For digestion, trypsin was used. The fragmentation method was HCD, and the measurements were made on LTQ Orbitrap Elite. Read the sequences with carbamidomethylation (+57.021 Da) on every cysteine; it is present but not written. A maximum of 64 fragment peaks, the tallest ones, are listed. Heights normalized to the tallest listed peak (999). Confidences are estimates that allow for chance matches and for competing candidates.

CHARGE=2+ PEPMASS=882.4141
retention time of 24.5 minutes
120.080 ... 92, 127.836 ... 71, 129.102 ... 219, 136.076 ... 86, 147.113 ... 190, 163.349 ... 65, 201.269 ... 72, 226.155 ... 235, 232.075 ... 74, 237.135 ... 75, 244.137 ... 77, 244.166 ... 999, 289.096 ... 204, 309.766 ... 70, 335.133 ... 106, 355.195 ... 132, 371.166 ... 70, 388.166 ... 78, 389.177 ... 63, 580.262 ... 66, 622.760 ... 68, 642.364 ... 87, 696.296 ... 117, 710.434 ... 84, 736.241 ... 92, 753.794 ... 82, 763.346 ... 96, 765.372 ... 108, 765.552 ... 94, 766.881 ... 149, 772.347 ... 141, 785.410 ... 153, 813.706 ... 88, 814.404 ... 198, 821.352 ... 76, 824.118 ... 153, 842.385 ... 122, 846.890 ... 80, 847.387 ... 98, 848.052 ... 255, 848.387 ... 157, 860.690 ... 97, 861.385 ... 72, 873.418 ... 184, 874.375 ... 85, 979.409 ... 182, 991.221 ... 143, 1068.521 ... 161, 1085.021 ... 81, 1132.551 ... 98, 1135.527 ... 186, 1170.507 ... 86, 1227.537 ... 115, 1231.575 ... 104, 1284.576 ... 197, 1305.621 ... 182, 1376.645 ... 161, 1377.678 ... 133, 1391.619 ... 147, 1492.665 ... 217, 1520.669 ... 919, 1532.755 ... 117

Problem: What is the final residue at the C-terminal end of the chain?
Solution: Lysine (K)

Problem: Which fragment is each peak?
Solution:
129.102	y1-H2O
136.076	immonium Y
147.113	y1
226.155	y2-H2O
232.075	b2
244.166	y2
289.096	b3
355.195	y3-H2O
388.166	b4
696.296	y5
766.881	y14++
785.410	b8
846.890	y15++
847.387	y15++ M+1
873.418	prec-H2O++
979.409	y8
1068.521	b11
1135.527	y9
1231.575	b12
1305.621	y11
1376.645	y12
1391.619	b13
1492.665	a14
1520.669	b14
1532.755	y14

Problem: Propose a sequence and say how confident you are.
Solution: ACGVAGIRPGEYCEPK
Certainty: high, 99%
Other possibilities: nothing close

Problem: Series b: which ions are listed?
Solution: b2, b3, b4, b8, b11, b12, b13 and b14.

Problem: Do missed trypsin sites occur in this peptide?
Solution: There are none.

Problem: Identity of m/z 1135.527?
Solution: The signal at m/z 1135.527 is annotated y9: the last 9 residues (RPGEYCEPK), charge 1+.